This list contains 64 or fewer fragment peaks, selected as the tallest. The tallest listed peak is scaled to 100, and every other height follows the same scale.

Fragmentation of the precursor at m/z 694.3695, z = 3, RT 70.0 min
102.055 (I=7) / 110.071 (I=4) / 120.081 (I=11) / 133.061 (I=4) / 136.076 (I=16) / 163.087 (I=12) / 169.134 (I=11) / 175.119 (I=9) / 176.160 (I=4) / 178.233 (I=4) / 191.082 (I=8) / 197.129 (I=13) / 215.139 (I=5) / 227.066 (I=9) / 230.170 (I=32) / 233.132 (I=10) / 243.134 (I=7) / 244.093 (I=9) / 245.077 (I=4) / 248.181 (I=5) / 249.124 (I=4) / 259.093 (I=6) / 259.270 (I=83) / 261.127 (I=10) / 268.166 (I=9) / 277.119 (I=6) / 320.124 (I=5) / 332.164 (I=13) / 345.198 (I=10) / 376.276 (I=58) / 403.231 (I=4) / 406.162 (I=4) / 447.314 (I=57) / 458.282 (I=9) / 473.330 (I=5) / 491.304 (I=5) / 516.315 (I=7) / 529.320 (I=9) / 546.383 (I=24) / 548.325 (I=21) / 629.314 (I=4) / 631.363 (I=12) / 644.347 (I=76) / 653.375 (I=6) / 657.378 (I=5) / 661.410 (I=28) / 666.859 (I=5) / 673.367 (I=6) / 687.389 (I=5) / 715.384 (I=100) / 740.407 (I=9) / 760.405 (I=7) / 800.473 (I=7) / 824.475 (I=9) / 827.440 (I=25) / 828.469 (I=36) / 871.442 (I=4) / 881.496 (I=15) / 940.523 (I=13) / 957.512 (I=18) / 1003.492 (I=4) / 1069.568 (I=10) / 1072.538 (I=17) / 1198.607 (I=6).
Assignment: (+229.16)-DIADAIEDQGYDVAK(+229.16)
Confidence: 0.90
Molecular formula: C85[13C]8H147N19[15N]2O32; Calculated monoisotopic mass: 2080.0730 Da; Intensity explained: 59%; Backbone bonds with an ion: 14 of 14; Protein's organism: Bacillus subtilis; Order not shown by the fragments: none
Peak annotations: E immonium 102.055, Y immonium 136.076, IE-CO internal 215.139, ED-H2O internal 227.066, cleaved tag 230.170, IE internal 243.134, DQ internal 244.093, ED internal 245.077, b1 345.198, y1 376.276, y2 447.314, b2 458.282, b3 529.320, y3 546.383, b4 644.347, y4 661.410, a5 687.389, b5 715.384, a6 800.473, y5 824.475, b6 828.469, y6 881.496, b7 957.512, b8 1072.538

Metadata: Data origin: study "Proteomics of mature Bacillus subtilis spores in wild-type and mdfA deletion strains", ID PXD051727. In terms of species, the sample is from Bacillus subtilis PY79. Proteolysis: trypsin. The instrument used was Orbitrap Fusion.